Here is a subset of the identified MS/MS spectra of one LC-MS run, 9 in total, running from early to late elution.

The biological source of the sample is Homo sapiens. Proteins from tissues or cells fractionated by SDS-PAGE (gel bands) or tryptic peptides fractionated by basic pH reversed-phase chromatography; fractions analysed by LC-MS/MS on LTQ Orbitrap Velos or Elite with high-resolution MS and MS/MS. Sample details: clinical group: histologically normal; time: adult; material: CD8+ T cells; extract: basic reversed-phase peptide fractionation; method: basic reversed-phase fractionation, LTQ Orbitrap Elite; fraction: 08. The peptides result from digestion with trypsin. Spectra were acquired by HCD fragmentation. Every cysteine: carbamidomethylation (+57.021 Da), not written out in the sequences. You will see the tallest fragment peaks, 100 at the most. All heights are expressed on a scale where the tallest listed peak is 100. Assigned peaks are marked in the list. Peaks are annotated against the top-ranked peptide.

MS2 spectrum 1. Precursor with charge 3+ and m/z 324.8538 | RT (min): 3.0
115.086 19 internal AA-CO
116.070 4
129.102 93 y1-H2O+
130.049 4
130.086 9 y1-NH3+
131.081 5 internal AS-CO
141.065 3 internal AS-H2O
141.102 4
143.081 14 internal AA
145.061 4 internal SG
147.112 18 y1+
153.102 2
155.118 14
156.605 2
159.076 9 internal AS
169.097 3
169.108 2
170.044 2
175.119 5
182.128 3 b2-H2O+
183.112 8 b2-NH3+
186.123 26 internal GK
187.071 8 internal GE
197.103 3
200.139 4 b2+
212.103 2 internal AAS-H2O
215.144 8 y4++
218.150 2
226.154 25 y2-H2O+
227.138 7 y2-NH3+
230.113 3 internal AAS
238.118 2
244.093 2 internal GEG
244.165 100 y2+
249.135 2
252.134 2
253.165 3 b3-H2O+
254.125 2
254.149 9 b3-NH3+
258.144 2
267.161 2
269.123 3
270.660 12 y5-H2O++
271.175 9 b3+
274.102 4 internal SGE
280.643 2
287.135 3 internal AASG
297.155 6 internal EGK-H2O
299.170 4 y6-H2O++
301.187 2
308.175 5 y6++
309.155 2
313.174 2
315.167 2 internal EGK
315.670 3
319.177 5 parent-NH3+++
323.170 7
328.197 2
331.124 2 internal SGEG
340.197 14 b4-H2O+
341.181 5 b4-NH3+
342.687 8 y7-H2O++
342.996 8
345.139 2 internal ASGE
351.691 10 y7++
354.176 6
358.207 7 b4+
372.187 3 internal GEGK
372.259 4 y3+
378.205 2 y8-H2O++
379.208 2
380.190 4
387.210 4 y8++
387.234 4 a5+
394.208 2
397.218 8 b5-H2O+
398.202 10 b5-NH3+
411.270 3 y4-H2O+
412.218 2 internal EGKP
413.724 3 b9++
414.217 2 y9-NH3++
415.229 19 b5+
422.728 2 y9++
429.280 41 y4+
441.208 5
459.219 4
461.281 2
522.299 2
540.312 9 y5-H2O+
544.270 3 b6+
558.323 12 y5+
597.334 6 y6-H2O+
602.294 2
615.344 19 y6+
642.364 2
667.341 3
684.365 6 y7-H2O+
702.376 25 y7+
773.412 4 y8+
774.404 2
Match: KAASGEGKPK
Assignment confidence: firm, 99%
Other candidates: none in contention

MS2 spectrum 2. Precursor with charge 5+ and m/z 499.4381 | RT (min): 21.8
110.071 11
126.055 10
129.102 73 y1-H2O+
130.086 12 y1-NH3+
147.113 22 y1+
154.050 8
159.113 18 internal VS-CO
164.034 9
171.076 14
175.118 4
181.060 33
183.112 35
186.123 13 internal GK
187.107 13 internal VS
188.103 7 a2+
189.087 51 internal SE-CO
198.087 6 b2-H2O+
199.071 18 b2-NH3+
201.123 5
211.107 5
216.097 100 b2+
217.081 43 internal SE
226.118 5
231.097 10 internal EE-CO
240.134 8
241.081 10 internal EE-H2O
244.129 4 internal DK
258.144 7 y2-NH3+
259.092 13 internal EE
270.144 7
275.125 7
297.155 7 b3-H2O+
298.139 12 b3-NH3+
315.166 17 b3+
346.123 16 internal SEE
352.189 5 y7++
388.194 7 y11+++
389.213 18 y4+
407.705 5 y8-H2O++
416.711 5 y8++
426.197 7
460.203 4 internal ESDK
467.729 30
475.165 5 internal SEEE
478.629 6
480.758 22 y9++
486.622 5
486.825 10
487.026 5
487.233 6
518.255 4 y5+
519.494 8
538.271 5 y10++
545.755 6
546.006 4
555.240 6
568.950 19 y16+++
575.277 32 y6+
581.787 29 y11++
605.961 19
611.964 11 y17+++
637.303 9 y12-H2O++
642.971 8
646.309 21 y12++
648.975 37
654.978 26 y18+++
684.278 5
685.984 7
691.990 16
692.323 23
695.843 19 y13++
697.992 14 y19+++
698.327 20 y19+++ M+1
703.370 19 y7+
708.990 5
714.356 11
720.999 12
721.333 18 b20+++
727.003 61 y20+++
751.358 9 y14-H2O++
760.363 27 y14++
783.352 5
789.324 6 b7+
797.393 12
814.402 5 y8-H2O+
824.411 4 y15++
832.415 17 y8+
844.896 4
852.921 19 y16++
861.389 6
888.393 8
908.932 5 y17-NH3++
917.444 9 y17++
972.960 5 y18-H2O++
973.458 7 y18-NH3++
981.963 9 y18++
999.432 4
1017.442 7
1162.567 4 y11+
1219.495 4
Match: SQVSEEEGKEVESDKEKGEGGQK
Assignment confidence: firm, 99%
Other candidates: none in contention

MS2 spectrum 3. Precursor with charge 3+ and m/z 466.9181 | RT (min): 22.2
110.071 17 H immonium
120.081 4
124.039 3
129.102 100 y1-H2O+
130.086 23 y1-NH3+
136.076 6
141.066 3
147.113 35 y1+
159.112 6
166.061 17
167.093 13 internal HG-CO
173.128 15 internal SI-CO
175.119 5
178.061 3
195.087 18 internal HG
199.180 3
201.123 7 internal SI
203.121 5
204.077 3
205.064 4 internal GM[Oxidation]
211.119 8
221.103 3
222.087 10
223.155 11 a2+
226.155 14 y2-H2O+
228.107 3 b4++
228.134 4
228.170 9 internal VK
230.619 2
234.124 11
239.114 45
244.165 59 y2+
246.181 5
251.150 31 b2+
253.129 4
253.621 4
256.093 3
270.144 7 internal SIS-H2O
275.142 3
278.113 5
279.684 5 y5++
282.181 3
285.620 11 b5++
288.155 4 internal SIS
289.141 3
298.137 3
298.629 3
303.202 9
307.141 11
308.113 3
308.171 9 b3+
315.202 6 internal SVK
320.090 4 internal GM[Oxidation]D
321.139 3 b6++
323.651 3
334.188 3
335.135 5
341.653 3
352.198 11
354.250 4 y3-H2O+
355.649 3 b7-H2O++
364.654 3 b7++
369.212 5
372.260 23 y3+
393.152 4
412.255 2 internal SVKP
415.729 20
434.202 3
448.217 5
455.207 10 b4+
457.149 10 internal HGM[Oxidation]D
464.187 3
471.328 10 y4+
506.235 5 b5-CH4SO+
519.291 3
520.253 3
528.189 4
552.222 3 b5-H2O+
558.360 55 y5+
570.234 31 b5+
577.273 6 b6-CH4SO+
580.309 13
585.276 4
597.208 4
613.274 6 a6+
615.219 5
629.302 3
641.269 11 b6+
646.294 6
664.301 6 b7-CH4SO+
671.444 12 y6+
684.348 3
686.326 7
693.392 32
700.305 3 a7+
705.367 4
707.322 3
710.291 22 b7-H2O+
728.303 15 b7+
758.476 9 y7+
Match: IHGM[Oxidation]DASISVKPK
Assignment confidence: firm, 99%
Other candidates: none in contention

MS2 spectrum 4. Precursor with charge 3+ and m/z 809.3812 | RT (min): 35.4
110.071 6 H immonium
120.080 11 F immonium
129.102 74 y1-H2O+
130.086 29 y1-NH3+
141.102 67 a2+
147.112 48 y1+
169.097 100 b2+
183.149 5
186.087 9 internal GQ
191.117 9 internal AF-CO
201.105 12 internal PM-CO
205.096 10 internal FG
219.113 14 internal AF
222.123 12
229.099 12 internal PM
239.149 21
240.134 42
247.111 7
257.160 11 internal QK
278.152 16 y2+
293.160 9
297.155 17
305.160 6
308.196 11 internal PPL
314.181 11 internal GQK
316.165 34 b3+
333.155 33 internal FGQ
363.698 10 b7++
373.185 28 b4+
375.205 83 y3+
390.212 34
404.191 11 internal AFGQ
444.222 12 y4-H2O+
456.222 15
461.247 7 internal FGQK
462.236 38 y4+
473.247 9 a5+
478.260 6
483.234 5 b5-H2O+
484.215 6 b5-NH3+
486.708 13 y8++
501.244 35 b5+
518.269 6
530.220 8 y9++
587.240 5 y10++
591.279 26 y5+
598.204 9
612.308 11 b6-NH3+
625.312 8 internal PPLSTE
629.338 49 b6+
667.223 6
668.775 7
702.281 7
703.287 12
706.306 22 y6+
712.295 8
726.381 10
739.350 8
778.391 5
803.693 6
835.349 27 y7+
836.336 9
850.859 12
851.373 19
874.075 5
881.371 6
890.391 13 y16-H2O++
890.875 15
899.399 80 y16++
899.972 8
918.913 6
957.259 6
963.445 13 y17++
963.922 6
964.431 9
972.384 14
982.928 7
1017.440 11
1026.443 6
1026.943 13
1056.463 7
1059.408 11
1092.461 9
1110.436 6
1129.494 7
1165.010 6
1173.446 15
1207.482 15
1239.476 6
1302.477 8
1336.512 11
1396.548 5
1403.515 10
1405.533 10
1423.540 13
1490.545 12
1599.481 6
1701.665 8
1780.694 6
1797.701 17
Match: PAFGQKPPLSTENSHEDESPMK
Assignment confidence: firm, 99%
Other candidates: none in contention

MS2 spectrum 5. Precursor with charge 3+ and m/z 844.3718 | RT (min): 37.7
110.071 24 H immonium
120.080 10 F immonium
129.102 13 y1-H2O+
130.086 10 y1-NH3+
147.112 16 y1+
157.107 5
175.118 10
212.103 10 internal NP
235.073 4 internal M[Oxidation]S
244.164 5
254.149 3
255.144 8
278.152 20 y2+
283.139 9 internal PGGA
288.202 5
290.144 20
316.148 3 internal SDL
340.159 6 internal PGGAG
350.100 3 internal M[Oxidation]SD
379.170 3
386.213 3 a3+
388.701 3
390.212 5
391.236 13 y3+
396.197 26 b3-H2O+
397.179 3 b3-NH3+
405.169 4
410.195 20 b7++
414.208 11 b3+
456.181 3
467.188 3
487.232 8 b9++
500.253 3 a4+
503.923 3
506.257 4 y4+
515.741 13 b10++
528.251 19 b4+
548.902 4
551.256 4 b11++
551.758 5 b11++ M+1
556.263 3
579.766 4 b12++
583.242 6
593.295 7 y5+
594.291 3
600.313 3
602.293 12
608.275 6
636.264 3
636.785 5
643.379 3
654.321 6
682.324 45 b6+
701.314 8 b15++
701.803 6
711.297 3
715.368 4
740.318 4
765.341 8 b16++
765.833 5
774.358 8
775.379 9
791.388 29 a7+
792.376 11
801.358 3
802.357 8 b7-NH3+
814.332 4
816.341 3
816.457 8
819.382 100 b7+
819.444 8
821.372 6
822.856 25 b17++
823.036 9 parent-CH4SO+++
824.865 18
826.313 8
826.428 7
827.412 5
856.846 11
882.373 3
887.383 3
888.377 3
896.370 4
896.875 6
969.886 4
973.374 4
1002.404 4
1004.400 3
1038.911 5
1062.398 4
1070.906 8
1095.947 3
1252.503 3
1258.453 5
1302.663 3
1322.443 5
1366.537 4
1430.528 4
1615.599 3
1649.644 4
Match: RQENPGHPGGAGGGEQDFM[Oxidation]SDLMK
Assignment confidence: firm, 99%
Other candidates: none in contention

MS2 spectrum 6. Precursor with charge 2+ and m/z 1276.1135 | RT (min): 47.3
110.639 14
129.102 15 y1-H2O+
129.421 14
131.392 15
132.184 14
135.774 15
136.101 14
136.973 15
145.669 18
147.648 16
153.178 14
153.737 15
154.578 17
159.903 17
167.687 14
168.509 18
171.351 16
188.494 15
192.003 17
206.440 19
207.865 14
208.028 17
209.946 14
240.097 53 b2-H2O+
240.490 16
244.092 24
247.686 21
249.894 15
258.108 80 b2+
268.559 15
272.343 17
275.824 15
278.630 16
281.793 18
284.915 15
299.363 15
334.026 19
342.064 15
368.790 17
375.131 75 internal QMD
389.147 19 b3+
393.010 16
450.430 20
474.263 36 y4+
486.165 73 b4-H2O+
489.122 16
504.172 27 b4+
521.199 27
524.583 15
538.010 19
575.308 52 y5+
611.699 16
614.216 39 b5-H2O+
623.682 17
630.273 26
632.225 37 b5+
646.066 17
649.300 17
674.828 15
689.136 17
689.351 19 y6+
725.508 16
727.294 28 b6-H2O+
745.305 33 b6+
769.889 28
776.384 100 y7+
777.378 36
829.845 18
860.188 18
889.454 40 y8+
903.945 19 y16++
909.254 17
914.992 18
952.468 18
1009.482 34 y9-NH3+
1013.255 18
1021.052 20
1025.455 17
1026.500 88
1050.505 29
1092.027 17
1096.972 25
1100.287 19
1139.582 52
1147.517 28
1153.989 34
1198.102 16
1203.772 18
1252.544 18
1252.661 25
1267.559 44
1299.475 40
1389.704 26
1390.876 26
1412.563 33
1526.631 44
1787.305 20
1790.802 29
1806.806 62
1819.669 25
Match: EQMDQISESNHLIHLSNTNNVK
Assignment confidence: good, 90%
Other candidates: none in contention

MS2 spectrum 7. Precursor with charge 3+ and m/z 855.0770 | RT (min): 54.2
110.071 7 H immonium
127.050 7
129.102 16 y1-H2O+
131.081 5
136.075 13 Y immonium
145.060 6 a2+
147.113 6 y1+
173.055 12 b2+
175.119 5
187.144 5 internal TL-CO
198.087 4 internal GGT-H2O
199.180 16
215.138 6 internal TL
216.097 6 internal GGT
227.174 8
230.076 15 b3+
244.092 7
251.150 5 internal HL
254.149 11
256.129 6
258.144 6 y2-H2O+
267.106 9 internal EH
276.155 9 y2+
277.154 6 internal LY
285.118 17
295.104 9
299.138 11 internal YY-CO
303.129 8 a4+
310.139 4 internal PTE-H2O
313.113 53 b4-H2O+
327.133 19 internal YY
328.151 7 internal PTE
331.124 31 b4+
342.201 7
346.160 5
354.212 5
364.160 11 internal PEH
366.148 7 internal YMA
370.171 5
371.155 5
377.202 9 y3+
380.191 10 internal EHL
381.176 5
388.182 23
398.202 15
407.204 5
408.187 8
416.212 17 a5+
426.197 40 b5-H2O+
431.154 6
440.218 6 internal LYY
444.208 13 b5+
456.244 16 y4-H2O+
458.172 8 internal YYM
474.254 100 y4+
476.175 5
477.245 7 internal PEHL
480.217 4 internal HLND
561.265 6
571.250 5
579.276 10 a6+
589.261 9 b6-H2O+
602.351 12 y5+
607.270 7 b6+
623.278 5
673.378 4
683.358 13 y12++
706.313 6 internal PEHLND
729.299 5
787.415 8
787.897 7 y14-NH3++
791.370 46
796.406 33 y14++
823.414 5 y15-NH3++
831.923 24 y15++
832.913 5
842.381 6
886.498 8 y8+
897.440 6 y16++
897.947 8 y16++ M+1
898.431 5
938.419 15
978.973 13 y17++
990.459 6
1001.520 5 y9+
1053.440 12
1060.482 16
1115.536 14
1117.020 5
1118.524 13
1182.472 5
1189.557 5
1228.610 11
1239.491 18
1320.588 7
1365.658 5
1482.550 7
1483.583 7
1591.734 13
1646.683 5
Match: N[Deamidated]GGTLYYMAPEHLNDVNAKPTEK
Assignment confidence: firm, 99%
Other candidates: none in contention

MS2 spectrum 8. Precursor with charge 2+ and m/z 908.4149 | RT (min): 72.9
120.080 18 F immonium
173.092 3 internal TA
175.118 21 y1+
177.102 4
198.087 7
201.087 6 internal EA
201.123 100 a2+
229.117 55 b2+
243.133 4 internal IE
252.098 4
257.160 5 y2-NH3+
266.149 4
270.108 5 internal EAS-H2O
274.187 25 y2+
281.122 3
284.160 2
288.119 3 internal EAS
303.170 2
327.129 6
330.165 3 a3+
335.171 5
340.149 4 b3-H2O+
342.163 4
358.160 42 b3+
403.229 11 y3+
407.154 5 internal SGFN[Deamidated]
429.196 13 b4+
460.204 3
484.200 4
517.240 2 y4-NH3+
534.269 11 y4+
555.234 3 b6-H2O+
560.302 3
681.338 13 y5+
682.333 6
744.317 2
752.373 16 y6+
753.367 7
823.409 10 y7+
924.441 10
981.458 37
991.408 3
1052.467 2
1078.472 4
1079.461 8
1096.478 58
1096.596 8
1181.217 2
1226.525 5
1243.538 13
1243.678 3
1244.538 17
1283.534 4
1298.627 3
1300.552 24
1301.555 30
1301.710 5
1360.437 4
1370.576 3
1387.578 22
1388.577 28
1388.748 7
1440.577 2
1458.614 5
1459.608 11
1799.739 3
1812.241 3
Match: DIEASGFN[Deamidated]GTAAFMEVR
Assignment confidence: firm, 99%
Other candidates: none in contention

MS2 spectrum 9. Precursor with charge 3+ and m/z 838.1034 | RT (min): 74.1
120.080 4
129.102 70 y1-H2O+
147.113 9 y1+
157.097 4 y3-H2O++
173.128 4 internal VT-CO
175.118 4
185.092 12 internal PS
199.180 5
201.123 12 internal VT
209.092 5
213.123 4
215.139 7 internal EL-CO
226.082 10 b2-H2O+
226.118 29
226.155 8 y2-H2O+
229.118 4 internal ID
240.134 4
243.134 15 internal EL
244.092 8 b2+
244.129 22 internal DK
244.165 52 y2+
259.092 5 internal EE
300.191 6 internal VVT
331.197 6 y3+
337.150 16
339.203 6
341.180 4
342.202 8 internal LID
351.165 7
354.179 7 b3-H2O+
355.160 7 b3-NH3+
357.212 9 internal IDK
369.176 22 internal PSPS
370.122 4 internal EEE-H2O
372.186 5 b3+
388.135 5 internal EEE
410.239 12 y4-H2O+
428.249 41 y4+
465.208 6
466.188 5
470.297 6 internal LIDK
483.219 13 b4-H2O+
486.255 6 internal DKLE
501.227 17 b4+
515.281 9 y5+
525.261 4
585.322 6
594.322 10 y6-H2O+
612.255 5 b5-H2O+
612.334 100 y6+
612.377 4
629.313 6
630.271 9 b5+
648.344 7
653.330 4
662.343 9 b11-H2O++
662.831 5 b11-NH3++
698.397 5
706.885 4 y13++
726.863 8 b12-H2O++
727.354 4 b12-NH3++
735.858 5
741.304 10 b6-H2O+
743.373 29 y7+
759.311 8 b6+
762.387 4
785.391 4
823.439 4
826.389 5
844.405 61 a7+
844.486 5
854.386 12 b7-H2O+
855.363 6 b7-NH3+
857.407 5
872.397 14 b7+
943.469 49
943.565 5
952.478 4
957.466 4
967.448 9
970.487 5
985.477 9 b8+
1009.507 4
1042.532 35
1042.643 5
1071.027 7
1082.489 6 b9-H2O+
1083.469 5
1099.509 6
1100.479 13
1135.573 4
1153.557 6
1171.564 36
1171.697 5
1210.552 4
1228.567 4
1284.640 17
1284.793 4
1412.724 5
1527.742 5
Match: ENKEEELIDKLEVVTMPSPSPK
Assignment confidence: firm, 99%
Other candidates: none in contention